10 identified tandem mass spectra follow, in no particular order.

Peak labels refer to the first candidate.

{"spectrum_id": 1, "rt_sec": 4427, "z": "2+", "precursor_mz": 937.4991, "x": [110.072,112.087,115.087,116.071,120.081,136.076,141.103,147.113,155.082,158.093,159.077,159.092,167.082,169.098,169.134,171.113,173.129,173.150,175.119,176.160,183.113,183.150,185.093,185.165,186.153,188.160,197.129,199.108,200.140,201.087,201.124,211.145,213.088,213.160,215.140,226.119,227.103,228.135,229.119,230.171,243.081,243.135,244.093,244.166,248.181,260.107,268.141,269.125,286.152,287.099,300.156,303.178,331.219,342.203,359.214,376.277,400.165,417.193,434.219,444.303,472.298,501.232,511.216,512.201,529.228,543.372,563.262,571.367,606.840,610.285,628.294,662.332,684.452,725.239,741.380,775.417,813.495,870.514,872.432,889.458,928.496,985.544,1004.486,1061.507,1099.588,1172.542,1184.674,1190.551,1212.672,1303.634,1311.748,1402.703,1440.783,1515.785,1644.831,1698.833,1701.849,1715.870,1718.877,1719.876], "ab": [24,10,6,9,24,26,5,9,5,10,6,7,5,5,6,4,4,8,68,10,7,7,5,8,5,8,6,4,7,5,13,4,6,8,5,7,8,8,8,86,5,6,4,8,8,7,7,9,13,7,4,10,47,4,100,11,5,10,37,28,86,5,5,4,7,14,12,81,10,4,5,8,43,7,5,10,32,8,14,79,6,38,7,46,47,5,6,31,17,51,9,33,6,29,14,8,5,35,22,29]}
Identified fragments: 175.119 [y1], 303.178 [y2], 434.219 [y3], 563.262 [y4], 662.332 [y5], 775.417 [y6], 889.458 [y7], 1004.486 [y8], 1061.507 [y9], 1190.551 [y10], 1303.634 [y11], 1402.703 [y12], 1515.785 [y13], 359.214 [b1], 472.298 [b2], 571.367 [b3], 684.452 [b4], 813.495 [b5], 870.514 [b6], 985.544 [b7], 1099.588 [b8], 1212.672 [b9], 1311.748 [b10], 1440.783 [b11], 158.093 [y1-NH3], 286.152 [y2-NH3], 417.193 [y3-NH3], 872.432 [y7-NH3], 1172.542 [y10-H2O], 331.219 [a1], 444.303 [a2], 543.372 [a3], 1184.674 [a9], 928.496 [prec-H2O 2+], 185.165 [int. LV-CO], 200.140 [int. NL-CO], 201.124 [int. VE-CO], 213.160 [int. LV], 215.140 [int. LE-CO], 228.135 [int. NL], 229.119 [int. VE], 243.135 [int. LE], 260.107 [int. MQ], 287.099 [int. GDN], 300.156 [int. LEG], 342.203 [int. VLE], 112.087 [immonium R-NH3], 230.171 [intact tag]
Sequence: (tmt)-ELVLEGDNLVEMQR (very high)

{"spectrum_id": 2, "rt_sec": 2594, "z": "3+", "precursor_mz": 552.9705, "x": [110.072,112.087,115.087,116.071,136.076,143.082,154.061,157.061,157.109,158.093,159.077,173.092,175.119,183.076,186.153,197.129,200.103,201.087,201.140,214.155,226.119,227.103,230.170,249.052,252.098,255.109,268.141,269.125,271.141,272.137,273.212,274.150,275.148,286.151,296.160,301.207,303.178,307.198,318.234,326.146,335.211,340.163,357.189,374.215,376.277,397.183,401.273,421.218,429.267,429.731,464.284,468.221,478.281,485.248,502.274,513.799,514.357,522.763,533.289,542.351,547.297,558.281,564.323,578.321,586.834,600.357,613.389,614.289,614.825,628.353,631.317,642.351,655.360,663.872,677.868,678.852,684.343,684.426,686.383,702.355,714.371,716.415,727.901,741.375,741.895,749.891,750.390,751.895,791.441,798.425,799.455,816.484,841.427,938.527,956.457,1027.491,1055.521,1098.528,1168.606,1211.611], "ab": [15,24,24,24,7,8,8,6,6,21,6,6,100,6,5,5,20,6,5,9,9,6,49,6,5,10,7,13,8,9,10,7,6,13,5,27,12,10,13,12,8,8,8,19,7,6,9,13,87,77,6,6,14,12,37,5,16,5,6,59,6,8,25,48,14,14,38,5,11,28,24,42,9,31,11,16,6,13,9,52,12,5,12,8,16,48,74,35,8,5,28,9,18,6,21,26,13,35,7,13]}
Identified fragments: 175.119 [y1], 303.178 [y2], 374.215 [y3], 502.274 [y4], 631.317 [y5], 702.355 [y6], 429.731 [y7 2+], 522.763 [y9 2+], 558.281 [y10 2+], 614.825 [y11 2+], 678.852 [y12 2+], 301.207 [b1], 429.267 [b2], 542.351 [b3], 613.389 [b4], 684.426 [b5], 799.455 [b6], 478.281 [b7 2+], 513.799 [b8 2+], 578.321 [b9 2+], 642.351 [b10 2+], 677.868 [b11 2+], 741.895 [b12 2+], 157.109 [y1-H2O], 158.093 [y1-NH3], 286.151 [y2-NH3], 357.189 [y3-NH3], 485.248 [y4-NH3], 614.289 [y5-NH3], 684.343 [y6-H2O], 841.427 [y7-NH3], 421.218 [y7-NH3 2+], 956.457 [y8-NH3], 1027.491 [y9-NH3], 1098.528 [y10-NH3], 1211.611 [y11-NH3], 938.527 [b7-NH3], 273.212 [a1], 401.273 [a2], 514.357 [a3], 547.297 [prec-NH3 3+], 115.087 [int. AA-CO], 143.082 [int. AA], 173.092 [int. AE-CO], 183.076 [int. AE-H2O], 200.103 [int. QA], 201.087 [int. AE], 272.137 [int. DR], 112.087 [immonium R-NH3], 230.170 [intact tag]
Sequence: (tmt)-AQIAADRAEQAQR (very high)

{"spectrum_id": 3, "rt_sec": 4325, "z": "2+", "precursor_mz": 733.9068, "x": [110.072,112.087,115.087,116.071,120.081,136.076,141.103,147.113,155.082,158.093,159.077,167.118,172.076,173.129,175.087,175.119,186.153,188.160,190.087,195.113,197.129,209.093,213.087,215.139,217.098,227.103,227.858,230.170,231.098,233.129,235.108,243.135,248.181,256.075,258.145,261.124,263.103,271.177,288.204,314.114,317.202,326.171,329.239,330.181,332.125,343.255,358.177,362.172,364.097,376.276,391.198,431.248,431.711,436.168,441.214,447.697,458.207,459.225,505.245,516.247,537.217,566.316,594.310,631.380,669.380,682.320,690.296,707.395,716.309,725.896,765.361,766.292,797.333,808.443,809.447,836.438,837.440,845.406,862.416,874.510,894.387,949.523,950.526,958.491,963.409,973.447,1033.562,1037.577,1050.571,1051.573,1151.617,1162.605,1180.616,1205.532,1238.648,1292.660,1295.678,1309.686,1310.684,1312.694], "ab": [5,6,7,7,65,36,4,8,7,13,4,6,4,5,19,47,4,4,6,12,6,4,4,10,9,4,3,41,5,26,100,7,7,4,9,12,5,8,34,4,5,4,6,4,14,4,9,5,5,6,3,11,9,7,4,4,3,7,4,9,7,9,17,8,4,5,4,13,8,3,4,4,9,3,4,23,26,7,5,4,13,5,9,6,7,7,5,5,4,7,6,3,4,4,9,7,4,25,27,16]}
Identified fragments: 175.119 [y1], 288.204 [y2], 631.380 [y5], 317.202 [b1], 431.248 [b2], 594.310 [b3], 707.395 [b4], 836.438 [b5], 949.523 [b6], 1050.571 [b7], 158.093 [y1-NH3], 271.177 [y2-NH3], 566.316 [a3], 808.443 [a5], 391.198 [int. NYL], 112.087 [immonium R-NH3], 136.076 [immonium Y], 230.170 [intact tag]
Sequence: (tmt)-SNYLELTELR (very high)

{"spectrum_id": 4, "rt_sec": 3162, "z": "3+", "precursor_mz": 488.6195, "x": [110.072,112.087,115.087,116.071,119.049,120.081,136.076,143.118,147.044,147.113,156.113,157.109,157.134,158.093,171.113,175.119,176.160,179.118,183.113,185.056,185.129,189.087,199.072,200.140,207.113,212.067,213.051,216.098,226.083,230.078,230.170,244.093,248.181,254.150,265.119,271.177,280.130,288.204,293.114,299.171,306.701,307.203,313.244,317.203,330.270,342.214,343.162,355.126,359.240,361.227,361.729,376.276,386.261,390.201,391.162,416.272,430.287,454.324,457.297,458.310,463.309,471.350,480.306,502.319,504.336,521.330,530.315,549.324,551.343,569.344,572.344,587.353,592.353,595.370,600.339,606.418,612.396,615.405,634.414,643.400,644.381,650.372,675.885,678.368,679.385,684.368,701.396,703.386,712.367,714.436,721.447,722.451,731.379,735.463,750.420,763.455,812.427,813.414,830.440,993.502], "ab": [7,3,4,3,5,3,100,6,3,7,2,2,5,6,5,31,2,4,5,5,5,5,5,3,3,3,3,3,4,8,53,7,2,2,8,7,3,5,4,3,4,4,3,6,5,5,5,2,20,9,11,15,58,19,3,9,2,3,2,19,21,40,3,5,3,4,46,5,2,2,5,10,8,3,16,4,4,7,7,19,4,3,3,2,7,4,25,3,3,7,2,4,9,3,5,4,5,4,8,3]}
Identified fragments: 376.276 [y1], 463.309 [y2], 592.353 [y3], 679.385 [y4], 750.420 [y5], 317.203 [b1], 416.272 [b2], 530.315 [b3], 643.400 [b4], 714.436 [b5], 502.319 [a3], 615.405 [a4], 230.170 [intact tag]
Sequence: (tmt)-SVNIAASESK(tmt) (very high)

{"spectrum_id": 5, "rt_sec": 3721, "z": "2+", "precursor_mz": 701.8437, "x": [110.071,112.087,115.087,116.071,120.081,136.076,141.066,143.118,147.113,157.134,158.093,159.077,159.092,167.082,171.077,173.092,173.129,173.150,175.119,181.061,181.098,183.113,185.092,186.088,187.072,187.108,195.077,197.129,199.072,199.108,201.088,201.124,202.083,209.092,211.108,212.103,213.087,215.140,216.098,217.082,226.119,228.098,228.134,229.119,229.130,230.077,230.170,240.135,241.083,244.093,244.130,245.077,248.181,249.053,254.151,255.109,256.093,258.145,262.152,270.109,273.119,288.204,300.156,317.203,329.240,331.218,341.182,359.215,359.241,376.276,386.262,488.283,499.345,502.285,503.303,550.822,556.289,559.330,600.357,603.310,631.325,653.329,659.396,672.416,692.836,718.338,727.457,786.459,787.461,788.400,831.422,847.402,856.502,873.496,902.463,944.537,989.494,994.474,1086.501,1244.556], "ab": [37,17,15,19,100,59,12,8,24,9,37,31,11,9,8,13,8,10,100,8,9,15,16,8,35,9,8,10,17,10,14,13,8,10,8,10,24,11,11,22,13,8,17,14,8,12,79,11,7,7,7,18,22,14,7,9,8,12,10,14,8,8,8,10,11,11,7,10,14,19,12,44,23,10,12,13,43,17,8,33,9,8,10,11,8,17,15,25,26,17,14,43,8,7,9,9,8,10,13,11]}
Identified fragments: 175.119 [y1], 262.152 [y2], 556.289 [y4], 317.203 [b1], 502.285 [b3], 631.325 [b4], 847.402 [b6], 994.474 [b7], 158.093 [y1-NH3], 692.836 [prec-H2O 2+], 112.087 [immonium R-NH3], 120.081 [immonium F], 230.170 [intact tag]
Sequence: (tmt)-SGQETDFFSR (very high)

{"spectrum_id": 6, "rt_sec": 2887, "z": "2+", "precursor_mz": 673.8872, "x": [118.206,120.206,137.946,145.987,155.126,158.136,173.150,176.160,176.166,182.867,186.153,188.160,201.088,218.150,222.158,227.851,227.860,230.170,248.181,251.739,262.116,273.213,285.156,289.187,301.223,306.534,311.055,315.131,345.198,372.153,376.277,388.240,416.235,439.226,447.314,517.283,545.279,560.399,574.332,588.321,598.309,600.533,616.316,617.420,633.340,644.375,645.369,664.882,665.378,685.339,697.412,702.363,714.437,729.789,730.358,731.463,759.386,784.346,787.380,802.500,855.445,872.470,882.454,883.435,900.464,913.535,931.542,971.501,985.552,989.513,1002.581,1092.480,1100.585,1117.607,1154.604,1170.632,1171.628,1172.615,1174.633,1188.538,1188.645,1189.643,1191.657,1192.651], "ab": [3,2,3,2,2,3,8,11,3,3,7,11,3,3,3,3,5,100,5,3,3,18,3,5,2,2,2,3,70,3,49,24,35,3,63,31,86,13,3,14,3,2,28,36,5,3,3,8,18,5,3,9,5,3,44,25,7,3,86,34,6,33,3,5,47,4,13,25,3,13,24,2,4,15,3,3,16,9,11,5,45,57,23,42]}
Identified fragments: 376.277 [y1], 447.314 [y2], 560.399 [y3], 617.420 [y4], 731.463 [y5], 802.500 [y6], 931.542 [y7], 1002.581 [y8], 345.198 [b1], 416.235 [b2], 545.279 [b3], 616.316 [b4], 730.358 [b5], 787.380 [b6], 900.464 [b7], 971.501 [b8], 714.437 [y5-NH3], 913.535 [y7-H2O], 985.552 [y8-NH3], 598.309 [b4-H2O], 882.454 [b7-H2O], 883.435 [b7-NH3], 388.240 [a2], 517.283 [a3], 588.321 [a4], 702.363 [a5], 759.386 [a6], 872.470 [a7], 664.882 [prec-H2O 2+], 665.378 [prec-NH3 2+], 201.088 [int. AE], 285.156 [int. NGI], 315.131 [int. EAN], 372.153 [int. EANG], 230.170 [intact tag]
Sequence: (tmt)-DAEANGIAK(tmt) (very high)

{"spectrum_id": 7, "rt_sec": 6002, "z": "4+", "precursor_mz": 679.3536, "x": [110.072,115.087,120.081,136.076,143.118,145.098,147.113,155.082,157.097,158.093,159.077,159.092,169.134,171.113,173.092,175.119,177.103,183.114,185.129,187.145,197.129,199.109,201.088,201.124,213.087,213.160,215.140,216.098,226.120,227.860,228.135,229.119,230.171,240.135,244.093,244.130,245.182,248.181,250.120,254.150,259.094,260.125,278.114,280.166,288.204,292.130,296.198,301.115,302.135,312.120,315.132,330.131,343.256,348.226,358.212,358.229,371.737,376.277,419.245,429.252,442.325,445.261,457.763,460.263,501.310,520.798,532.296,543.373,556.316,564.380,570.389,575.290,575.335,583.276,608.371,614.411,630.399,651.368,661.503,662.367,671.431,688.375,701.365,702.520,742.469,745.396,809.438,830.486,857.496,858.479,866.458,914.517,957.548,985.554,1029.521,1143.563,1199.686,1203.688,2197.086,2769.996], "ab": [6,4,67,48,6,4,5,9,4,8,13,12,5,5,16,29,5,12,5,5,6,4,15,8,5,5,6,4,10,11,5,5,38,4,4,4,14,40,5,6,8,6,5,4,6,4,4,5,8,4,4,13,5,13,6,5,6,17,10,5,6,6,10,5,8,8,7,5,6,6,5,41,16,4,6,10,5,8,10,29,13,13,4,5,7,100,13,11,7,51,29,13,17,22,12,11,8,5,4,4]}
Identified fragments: 175.119 [y1], 288.204 [y2], 419.245 [y3], 575.335 [y5], 662.367 [y6], 809.438 [y7], 866.458 [y8], 1029.521 [y9], 1143.563 [y10], 460.263 [b2], 575.290 [b3], 688.375 [b4], 745.396 [b5], 858.479 [b6], 957.548 [b7], 2197.086 [b19], 158.093 [y1-NH3], 830.486 [a6], 143.118 [int. IG-CO], 145.098 [int. TA-CO], 155.082 [int. TA-H2O], 157.097 [int. GV], 171.113 [int. IG], 173.092 [int. TA], 183.114 [int. VT-H2O], 185.129 [int. AL], 201.088 [int. AE], 201.124 [int. VT], 213.160 [int. IV], 226.120 [int. SGV-H2O], 228.135 [int. LN], 229.119 [int. DI], 244.130 [int. SGV], 250.120 [int. NY-CO], 259.094 [int. EE], 278.114 [int. NY], 292.130 [int. GFS], 302.135 [int. TAE], 312.120 [int. AEE-H2O], 330.131 [int. AEE], 120.081 [immonium F], 136.076 [immonium Y], 230.171 [intact tag]
Sequence: (tmt)-TEDIGIVTAEEALNYGFSGVMLR (very high)

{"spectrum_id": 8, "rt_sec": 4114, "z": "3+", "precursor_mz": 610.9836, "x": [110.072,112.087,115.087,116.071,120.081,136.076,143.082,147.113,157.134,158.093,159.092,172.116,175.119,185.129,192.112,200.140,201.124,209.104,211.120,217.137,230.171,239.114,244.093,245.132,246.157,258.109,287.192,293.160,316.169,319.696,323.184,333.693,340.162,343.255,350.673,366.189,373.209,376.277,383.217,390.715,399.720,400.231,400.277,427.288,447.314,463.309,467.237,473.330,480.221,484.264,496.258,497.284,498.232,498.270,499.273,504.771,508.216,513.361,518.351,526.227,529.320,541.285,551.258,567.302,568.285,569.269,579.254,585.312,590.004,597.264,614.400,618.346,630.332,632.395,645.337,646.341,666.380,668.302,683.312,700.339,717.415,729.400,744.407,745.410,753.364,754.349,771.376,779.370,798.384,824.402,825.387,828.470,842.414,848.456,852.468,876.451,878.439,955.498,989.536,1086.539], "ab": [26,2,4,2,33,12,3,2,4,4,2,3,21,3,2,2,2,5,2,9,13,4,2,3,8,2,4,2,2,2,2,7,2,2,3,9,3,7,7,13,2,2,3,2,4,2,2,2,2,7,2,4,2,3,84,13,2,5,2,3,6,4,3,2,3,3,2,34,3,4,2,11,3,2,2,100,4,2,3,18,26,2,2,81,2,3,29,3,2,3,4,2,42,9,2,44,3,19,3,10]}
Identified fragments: 175.119 [y1], 246.157 [y2], 383.217 [y3], 192.112 [y3 2+], 484.264 [y4], 585.312 [y5], 293.160 [y5 2+], 700.339 [y6], 350.673 [y6 2+], 771.376 [y7], 842.414 [y8], 955.498 [y9], 1086.539 [y10], 287.192 [b1], 499.273 [b3], 646.341 [b4], 745.410 [b5], 876.451 [b6], 989.536 [b7], 158.093 [y1-NH3], 366.189 [y3-NH3], 467.237 [y4-NH3], 567.302 [y5-H2O], 568.285 [y5-NH3], 683.312 [y6-NH3], 753.364 [y7-H2O], 754.349 [y7-NH3], 824.402 [y8-H2O], 825.387 [y8-NH3], 618.346 [a4], 717.415 [a5], 848.456 [a6], 115.087 [int. AA-CO], 143.082 [int. AA], 157.134 [int. LA-CO], 185.129 [int. LA], 209.104 [int. HA], 211.120 [int. TH-CO], 217.137 [int. ML-CO], 239.114 [int. TH], 245.132 [int. ML], 258.109 [int. AAD], 316.169 [int. MLA], 340.162 [int. TTH], 110.072 [immonium H], 112.087 [immonium R-NH3], 120.081 [immonium F], 230.171 [intact tag]
Sequence: (tmt)-GPDFVMLAADTTHAR (very high)

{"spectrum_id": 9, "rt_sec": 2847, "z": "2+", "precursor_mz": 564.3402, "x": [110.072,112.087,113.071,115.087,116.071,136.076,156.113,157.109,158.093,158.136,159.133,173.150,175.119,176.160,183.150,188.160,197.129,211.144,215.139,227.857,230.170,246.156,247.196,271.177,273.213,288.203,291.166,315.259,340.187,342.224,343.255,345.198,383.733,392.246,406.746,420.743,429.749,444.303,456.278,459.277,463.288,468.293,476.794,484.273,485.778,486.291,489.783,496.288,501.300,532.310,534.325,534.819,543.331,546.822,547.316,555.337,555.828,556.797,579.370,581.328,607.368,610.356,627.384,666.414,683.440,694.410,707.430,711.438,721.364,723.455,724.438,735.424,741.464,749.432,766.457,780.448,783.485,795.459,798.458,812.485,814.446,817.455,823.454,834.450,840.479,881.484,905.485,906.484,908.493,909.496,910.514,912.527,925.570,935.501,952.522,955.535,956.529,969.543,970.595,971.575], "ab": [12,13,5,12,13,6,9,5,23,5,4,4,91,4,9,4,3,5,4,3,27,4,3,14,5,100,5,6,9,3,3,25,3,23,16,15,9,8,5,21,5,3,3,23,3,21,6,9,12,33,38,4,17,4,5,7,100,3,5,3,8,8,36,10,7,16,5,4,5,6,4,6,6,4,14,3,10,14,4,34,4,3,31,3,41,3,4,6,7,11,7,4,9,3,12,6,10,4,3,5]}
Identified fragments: 175.119 [y1], 288.203 [y2], 627.384 [y5], 783.485 [y6], 392.246 [y6 2+], 345.198 [b1], 501.300 [b2], 711.438 [b4], 840.479 [b5], 420.743 [b5 2+], 157.109 [y1-H2O], 158.093 [y1-NH3], 271.177 [y2-NH3], 610.356 [y5-NH3], 766.457 [y6-NH3], 383.733 [y6-NH3 2+], 484.273 [b2-NH3], 581.328 [b3-NH3], 694.410 [b4-NH3], 823.454 [b5-NH3], 683.440 [a4], 812.485 [a5], 555.337 [prec-H2O 2+], 555.828 [prec-NH3 2+], 183.150 [int. PL-CO], 211.144 [int. PL], 340.187 [int. PLE], 496.288 [int. RPLE], 112.087 [immonium R-NH3], 230.170 [intact tag]
Sequence: (tmt)-DRPLEIR (high)

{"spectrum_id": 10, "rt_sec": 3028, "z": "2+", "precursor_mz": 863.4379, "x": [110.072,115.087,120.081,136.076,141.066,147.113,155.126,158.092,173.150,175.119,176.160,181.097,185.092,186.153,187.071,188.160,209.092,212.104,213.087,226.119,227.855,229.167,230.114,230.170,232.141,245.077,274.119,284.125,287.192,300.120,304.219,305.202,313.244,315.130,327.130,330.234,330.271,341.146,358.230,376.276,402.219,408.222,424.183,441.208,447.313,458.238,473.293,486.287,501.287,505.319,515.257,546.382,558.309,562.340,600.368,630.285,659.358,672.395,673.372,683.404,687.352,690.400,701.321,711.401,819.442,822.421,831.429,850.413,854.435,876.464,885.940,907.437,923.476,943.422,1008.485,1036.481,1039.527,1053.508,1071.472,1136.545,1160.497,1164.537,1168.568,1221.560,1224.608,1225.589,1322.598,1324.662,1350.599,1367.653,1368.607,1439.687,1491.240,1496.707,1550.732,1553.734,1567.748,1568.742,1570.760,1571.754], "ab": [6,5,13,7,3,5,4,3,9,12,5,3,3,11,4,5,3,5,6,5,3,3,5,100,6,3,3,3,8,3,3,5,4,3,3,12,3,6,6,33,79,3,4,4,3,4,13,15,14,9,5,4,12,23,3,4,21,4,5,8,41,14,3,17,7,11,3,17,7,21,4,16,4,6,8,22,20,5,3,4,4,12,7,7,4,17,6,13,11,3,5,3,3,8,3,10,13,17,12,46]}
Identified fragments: 376.276 [y1], 505.319 [y2], 562.340 [y3], 690.400 [y4], 819.442 [y5], 876.464 [y6], 1039.527 [y7], 1168.568 [y8], 1225.589 [y9], 1324.662 [y10], 1439.687 [y11], 287.192 [b1], 402.219 [b2], 501.287 [b3], 558.309 [b4], 687.352 [b5], 850.413 [b6], 907.437 [b7], 1036.481 [b8], 1164.537 [b9], 1221.560 [b10], 1350.599 [b11], 672.395 [y4-H2O], 673.372 [y4-NH3], 473.293 [a3], 659.358 [a5], 822.421 [a6], 1008.485 [a8], 1136.545 [a9], 854.435 [prec-H2O 2+], 187.071 [int. GE], 315.130 [int. GEQ], 136.076 [immonium Y], 230.170 [intact tag]
Sequence: (tmt)-GDVGEYGEQGEK(tmt) (very high)

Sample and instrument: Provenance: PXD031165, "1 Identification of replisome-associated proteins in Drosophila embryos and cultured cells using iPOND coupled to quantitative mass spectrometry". The sample was taken from Drosophila melanogaster. iPOND (isolation of proteins on nascent DNA) coupled to TMT quantitative proteomics was used to identify replication fork-associated proteins in post-MZT Drosophila embryos and cultured S2 cells. EdU pulse-labelled samples were compared with thymidine chase controls across biological replicates multiplexed in one TMT experiment per system. Experimental condition: extract: iPOND streptavidin pull-down of EdU-labelled nascent chromatin; multiplexed conditions: EdU pulse and thymidine chase replicates. Protease used: trypsin. Fragmentation mode: HCD.